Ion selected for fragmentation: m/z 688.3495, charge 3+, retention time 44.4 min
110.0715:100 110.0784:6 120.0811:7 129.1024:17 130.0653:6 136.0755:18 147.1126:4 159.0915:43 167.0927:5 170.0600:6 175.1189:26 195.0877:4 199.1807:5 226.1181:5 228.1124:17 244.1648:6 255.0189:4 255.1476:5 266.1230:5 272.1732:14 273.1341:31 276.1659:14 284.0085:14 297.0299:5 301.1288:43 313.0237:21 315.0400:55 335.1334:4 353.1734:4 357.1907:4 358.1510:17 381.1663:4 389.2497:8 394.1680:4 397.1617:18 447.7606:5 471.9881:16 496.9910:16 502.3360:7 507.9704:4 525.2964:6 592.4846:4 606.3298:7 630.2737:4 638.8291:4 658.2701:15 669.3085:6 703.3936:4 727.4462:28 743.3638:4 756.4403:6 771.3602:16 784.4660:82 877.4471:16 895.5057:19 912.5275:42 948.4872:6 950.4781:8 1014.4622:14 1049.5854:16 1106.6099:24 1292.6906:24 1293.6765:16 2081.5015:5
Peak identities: 175.1189 (y(1) +R), 276.1659 (y(2) +T), 389.2497 (y(3) +L), 502.3360 (y(4) +L), 727.4462 (y(6) +PQ), 784.4660 (y(7) +G), 912.5275 (y(8) +Q), 1049.5854 (y(9) +H), 525.2964 (y(9)²⁺), 1106.6099 (y(10) +G), 1292.6906 (y(11) +W), 703.3936 (y(12)²⁺ +I), 301.1288 (b(2) +HY), 658.2701 (b(5) +NGW), 771.3602 (b(6) +I), 1014.4622 (b(8) +WG), 895.5057 (y(8)-NH3), 447.7606 (y(8)-H2O²⁺), 397.1617 (b(3)-H2O), 273.1341 (a(2)), 743.3638 (a(6)), 167.0927 (int. GH-CO), 195.0877 (int. GH), 226.1181 (int. PQ), 266.1230 (int. HQ), 335.1334 (int. YNG), 357.1907 (int. GWI), 358.1510 (int. NGW), 381.1663 (int. WGH), 110.0715 (imm. H), 136.0755 (imm. Y), 159.0915 (imm. W)
Likeliest peptide: HYNGWIWGHQGPQLLTR - 0.99
Mods: none | Formula: C96H135N29O23 | Calculated monoisotopic mass: 2062.0286 Da | Error: -0.9 ppm | Share of listed intensity explained: 67% | Source protein: Lactosylceramide 4-alpha-galactosyltransferase (A4GALT, Q9NPC4) | Species: Homo sapiens | Residues the ladder does not order: H1-Y2, N3-W5, P12-Q13

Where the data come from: The material is from Homo sapiens. Tandem mass spectra were obtained by HCD.